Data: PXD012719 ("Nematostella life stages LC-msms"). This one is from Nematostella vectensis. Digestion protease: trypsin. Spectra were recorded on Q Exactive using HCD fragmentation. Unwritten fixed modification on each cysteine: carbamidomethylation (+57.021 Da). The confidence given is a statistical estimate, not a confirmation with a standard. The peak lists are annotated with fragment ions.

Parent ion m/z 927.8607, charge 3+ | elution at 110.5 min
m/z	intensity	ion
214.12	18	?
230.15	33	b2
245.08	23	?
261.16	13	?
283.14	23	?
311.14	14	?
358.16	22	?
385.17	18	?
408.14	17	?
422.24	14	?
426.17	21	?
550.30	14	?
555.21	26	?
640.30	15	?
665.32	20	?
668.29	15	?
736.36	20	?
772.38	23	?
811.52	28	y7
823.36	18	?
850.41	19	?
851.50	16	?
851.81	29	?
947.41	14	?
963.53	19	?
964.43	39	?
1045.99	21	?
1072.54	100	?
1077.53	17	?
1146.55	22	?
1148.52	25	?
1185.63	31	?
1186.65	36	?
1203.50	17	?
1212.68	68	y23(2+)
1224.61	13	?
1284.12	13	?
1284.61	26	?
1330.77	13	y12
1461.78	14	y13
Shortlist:
* TKKPLSVELGPGIMGSIFDGIQRPLK: low
Measured neutral mass: 2780.560 Da